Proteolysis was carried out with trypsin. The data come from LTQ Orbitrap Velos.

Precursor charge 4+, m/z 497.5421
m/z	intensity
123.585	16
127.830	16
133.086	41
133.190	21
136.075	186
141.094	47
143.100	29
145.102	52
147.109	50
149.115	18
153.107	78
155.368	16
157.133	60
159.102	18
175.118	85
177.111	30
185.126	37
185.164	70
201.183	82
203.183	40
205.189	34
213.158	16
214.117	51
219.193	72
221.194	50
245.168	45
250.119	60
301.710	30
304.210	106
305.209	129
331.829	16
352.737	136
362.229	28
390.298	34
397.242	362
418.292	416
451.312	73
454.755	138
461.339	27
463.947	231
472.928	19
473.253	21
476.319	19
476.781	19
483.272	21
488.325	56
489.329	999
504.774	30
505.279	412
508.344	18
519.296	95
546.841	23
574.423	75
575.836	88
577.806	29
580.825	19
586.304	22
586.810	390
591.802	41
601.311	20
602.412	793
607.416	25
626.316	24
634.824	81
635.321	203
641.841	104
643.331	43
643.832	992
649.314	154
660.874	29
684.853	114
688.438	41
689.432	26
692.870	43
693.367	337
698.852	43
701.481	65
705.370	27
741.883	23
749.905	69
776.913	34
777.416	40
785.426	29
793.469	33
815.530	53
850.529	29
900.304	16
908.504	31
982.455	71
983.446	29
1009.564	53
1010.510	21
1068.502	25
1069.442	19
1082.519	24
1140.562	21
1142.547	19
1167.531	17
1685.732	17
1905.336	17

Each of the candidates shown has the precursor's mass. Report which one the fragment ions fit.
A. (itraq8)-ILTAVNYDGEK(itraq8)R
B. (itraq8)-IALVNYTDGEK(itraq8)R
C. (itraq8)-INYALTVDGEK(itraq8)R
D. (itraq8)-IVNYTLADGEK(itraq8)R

The answer is B, (itraq8)-IALVNYTDGEK(itraq8)R. The counts of b and y ions that match are 9 for A, 18 for B, 9 for C and 9 for D.

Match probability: 0.99
Peak identities:
  136.08 immonium Y
  157.13 internal AL-CO
  175.12 y1
  185.13 internal AL
  185.16 internal LV-CO
  213.16 internal LV
  214.12 internal VN
  304.21 y2++
  305.21 tag ion
  390.30 a1
  397.24 y4++
  418.29 b1
  454.76 y5++
  461.34 a2
  489.33 b2
  505.28 y6++
  574.42 a3
  577.81 y7-H2O++
  586.81 y7++
  602.41 b3
  607.42 y2
  634.82 y8-H2O++
  635.32 y8-NH3++
  643.83 y8++
  684.85 y9-NH3++
  693.37 y9++
  701.48 b4
  749.91 y10++
  776.91 y11-NH3++
  777.42 y11-NH3++ iso1
  785.43 y11++
  793.47 y4
  815.53 b5
  908.50 y5